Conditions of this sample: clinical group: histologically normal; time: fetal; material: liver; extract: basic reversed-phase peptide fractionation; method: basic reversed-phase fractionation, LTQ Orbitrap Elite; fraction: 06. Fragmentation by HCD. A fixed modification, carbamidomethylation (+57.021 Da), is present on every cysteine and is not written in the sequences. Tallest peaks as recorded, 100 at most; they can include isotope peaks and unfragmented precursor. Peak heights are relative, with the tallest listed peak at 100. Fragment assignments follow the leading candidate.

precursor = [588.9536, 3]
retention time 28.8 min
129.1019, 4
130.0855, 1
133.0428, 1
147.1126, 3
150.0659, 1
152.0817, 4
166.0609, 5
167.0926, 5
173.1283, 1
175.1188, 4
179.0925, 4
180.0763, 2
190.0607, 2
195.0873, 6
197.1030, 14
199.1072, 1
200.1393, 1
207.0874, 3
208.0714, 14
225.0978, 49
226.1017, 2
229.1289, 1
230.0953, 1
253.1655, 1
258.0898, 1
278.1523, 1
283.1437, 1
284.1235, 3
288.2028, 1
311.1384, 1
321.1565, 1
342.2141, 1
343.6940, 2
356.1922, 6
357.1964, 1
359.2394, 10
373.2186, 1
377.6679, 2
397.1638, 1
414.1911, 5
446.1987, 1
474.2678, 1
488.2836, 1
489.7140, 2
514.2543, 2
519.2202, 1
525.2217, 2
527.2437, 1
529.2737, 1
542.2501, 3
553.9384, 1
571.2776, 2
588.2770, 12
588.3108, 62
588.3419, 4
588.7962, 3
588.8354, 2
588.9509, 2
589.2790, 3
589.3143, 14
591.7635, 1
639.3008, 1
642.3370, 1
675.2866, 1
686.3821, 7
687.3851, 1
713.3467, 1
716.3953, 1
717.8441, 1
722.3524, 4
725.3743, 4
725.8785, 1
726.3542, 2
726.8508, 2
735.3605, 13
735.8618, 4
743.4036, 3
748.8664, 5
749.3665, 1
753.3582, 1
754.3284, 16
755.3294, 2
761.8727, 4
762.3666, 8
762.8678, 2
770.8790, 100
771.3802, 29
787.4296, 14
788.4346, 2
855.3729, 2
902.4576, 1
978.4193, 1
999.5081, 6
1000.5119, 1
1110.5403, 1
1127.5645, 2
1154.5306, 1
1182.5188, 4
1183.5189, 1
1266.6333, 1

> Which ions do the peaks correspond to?
133.0428 is immonium C(cam) | 197.1030 is a2 | 199.1072 is internal TP | 207.0874 is b2-H2O | 225.0978 is b2 | 226.1017 is b2 M+1 | 229.1289 is y2-NH3 | 230.0953 is internal PC-CO | 258.0898 is internal PC | 342.2141 is y3-NH3 | 343.6940 is y6²⁺ | 359.2394 is y3 | 414.1911 is internal PCR | 488.2836 is y4 | 489.7140 is b8²⁺ | 514.2543 is y13³⁺ | 542.2501 is internal PCRQ | 588.9509 is p³⁺ | 639.3008 is internal PCRQP | 642.3370 is y11²⁺ | 686.3821 is y6 | 687.3851 is y6 M+1 | 713.3467 is y12-H2O²⁺ | 722.3524 is y12²⁺ | 754.3284 is internal PCRQPD | 755.3294 is internal PCRQPD M+1 | 761.8727 is y13-H2O²⁺ | 762.3666 is y13-NH3²⁺ | 762.8678 is y13-NH3²⁺ M+1 | 770.8790 is y13²⁺ | 771.3802 is y13²⁺ M+1 | 787.4296 is y7 | 788.4346 is y7 M+1 | 902.4576 is y8 | 978.4193 is b8 | 999.5081 is y9 | 1000.5119 is y9 M+1 | 1110.5403 is y10-NH3 | 1127.5645 is y10 | 1266.6333 is y11-NH3

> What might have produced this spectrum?
SHPCRQPDTPTELRA
Conf.: 0.99